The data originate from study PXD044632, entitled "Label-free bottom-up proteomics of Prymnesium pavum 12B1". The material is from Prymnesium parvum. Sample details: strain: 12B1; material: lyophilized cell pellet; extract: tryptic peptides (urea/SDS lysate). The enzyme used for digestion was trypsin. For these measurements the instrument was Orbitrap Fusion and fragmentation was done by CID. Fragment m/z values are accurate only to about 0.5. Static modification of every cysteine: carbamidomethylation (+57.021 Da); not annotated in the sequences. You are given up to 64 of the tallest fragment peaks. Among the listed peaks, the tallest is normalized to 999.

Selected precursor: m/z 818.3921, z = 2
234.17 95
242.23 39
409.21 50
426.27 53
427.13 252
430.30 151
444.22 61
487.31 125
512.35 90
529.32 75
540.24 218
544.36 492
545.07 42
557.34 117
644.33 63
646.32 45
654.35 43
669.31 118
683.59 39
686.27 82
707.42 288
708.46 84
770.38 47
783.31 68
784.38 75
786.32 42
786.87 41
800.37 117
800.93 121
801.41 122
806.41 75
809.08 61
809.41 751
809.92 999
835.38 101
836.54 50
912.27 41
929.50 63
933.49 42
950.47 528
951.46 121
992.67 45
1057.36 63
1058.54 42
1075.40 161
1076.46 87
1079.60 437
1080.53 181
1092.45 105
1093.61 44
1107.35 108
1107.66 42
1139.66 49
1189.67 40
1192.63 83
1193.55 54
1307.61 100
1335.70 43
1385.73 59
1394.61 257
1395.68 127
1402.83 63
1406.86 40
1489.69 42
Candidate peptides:
1. QLSDLEDQYGGPVSK - almost certain, 99%
Mods: none
Monoisotopic mass: 1634.7788 Da
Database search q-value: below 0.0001
Protein: Uncharacterized protein (AB1Y20_002159, A0AB34JAX2)
Location: 157-171
Protein's organism: Prymnesium parvum
Measured neutral mass: 1634.770 Da
Matched peaks: 234.17: y(2), 242.23: b(2), 409.21: y(8)-H2O++, 426.27: b(4)-H2O, 427.13: b(4)-NH3, 430.30: y(4), 444.22: b(4), 487.31: y(5), 529.32: a(5), 540.24: b(5)-NH3, 544.36: y(6), 557.34: b(5), 654.35: y(12)++, 669.31: b(6)-NH3, 686.27: b(6), 707.42: y(7), 708.46: y(7) isotope, 783.31: b(7)-H2O, 784.38: b(7)-NH3, 801.41: b(7), 809.41: prec-H2O++, 835.38: y(8), 836.54: y(8) isotope, 929.50: b(8), 933.49: y(9)-NH3, 950.47: y(9), 951.46: y(9) isotope, 1075.40: b(9)-NH3, 1076.46: b(9)-NH3 isotope, 1079.60: y(10), 1080.53: y(10) isotope, 1092.45: b(9), 1093.61: b(9) isotope, 1192.63: y(11), 1193.55: y(11) isotope, 1307.61: y(12), 1385.73: b(13)-NH3, 1394.61: y(13), 1395.68: y(13) isotope, 1489.69: b(14)